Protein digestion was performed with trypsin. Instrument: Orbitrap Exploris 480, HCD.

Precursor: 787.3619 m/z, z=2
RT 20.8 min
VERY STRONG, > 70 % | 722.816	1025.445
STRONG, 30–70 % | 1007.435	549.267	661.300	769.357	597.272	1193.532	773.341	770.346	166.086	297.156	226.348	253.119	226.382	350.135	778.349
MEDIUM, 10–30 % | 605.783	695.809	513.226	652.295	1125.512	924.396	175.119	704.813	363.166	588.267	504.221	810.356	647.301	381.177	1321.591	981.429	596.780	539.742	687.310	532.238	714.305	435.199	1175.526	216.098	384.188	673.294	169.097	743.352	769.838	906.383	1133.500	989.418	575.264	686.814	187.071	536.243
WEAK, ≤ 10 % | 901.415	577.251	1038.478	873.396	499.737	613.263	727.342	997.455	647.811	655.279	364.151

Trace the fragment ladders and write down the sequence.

Precursor: m/z 787.3619; charge: 2+; neutral mass: 1572.709 Da.

Beginning at water plus a proton (19.018), read the y ions from the C-terminus:
y1 166.086: +147.068 = F
y2 253.119: +87.033 = S
y3 381.177: +128.058 = Q
y5 549.267: +168.090 = a gap, perhaps A + P
y? 901.415: +352.148 = a gap that this step does not resolve
y? 1038.478: +137.063 = H
y? 1125.512: +87.034 = S
Gap from the last y ion to MH+: 448.20 = a gap that this step does not resolve

b series (read from the N-terminus; start 1.007, a proton):
b? 187.071: +186.064 = a gap, perhaps W, or A + D, or E + G
b? 350.135: +163.064 = Y
b? 673.294: +323.159 = a gap that this step does not resolve
b? 810.356: +137.062 = H
b? 924.396: +114.040 = N
b? 1025.445: +101.049 = T
b? 1193.532: +168.087 = a gap, perhaps A + P
b? 1321.591: +128.059 = Q
From: last b ion; to: whole peptide (MH+ - H2O); difference: 234.11 = a gap, perhaps A + Y, or F + S, or H + P

Given the precursor mass, the b ion at 350.135 and the y ion at 1125.512 break bonds that are 99.08 apart: V

These steps get as far as {186.064}YVSHHNT{168.087}QSF, leaving the gaps open.

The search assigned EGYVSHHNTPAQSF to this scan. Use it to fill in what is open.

EG accounts for the 186.064 gap (calc. 186.064).
PA accounts for the 168.087 gap (calc. 168.090).
Calculated mass 1572.696 Da; observed 1572.709 Da.

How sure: probable, 90%
Labelled peaks:
166.086  y1
169.097  internal-PA
187.071  b2
216.098  internal-NT
253.119  y2
297.156  internal-PAQ
350.135  b3
363.166  y3-H2O
364.151  y3-NH3
381.177  y3
384.188  internal-NTPA
504.221  b9-H2O 2+
513.226  b9 2+
532.238  y5-NH3
549.267  y5
588.267  b11-H2O 2+
597.272  b11 2+
652.295  b12-H2O 2+
655.279  b6-H2O
661.300  b12 2+
673.294  b6
695.809  b13-H2O 2+
704.813  b13 2+
778.349  precursor-H2O 2+
810.356  b7
901.415  y8
906.383  b8-H2O
924.396  b8
997.455  a9
1007.435  b9-H2O
1025.445  b9
1038.478  y9
1125.512  y10
1175.526  b11-H2O
1193.532  b11
1321.591  b12